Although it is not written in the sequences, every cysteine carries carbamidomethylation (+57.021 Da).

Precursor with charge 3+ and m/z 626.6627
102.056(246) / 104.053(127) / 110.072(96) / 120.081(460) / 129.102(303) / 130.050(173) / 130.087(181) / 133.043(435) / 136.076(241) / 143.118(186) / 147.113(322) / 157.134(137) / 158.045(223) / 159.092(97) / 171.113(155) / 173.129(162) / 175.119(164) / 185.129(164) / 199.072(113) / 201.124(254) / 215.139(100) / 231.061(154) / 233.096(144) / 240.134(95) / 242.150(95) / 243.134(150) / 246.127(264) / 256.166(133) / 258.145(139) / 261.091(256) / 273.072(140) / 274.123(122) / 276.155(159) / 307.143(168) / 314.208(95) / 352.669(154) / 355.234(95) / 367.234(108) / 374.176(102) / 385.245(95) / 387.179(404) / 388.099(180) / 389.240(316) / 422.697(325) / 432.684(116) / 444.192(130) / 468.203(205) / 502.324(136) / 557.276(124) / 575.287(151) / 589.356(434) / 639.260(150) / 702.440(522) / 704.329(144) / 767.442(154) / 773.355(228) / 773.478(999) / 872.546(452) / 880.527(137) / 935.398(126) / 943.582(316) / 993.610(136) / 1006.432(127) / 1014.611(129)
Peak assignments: 147.113 [y1], 276.155 [y2], 389.240 [y3], 502.324 [y4], 589.356 [y5], 702.440 [y6], 773.478 [y7], 872.546 [y8], 943.582 [y9], 1014.611 [y10], 274.123 [b2], 575.287 [b5], 704.329 [b6], 935.398 [b8], 1006.432 [b9], 129.102 [y1-18], 130.087 [y1-17], 258.145 [y2-18], 444.192 [b4-18], 557.276 [b5-18], 133.043 [a1], 246.127 [a2], 143.118 [internal AV-28], 157.134 [internal AL-28], 171.113 [internal AV], 173.129 [internal LS-28], 185.129 [internal AL], 201.124 [internal LS], 215.139 [internal TL], 242.150 [internal AAV], 243.134 [internal LE], 314.208 [internal LSI], 355.234 [internal AVAL], 385.245 [internal ALSI], 102.056 [Imm-E]
Ranking:
1) CLSTLECAAVALSILEK, 0.99
Modified residues: only the fixed ones | Mass error: +1.3 ppm | Cleavages seen: 13 of 16 | Species: Homo sapiens | Order not shown by the fragments: C1-L2, S3-L5

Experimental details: Species sampled: Homo sapiens. Recorded for this sample: material: bladder tissue; method: LC-MS/MS, Q Exactive HF. Proteolysis was carried out with trypsin. Fragment ions were generated by HCD.